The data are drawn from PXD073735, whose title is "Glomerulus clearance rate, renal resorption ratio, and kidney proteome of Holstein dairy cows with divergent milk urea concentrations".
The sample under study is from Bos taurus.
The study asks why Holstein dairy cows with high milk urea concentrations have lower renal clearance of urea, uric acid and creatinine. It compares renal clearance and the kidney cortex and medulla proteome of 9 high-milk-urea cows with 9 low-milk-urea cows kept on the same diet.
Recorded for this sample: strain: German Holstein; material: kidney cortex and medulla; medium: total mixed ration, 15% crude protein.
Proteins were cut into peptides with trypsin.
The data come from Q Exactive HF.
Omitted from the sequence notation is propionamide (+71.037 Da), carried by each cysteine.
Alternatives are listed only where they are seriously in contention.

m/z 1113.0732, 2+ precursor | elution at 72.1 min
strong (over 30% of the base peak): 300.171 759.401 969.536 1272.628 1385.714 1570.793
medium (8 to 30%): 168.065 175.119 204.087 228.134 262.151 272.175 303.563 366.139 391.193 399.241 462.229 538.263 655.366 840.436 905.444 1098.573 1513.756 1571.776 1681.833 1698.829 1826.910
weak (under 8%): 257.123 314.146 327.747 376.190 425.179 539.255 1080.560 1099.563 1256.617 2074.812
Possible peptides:
* LWVQQGQLCEPLPSLAESR: 99%
Modified residues: only the fixed ones
Theoretical neutral mass: 2224.1310 Da
Explained intensity: 81%
Cleavages seen: 14 of 18
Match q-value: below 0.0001
Measured neutral mass: 2224.132 Da
Ion assignments: 175.119 [y1], 228.134 [int VQ], 257.123 [int QQ], 262.151 [y2], 272.175 [a2], 300.171 [b2], 314.146 [int QQG], 391.193 [y3], 399.241 [b3], 462.229 [y4], 655.366 [b5], 759.401 [y7], 840.436 [b7], 905.444 [y16-NH3 2+], 969.536 [y9], 1080.560 [y10-H2O], 1098.573 [y10], 1256.617 [b10], 1272.628 [y11], 1385.714 [y12], 1513.756 [y13], 1570.793 [y14], 1681.833 [y15-NH3], 1698.829 [y15], 1826.910 [y16]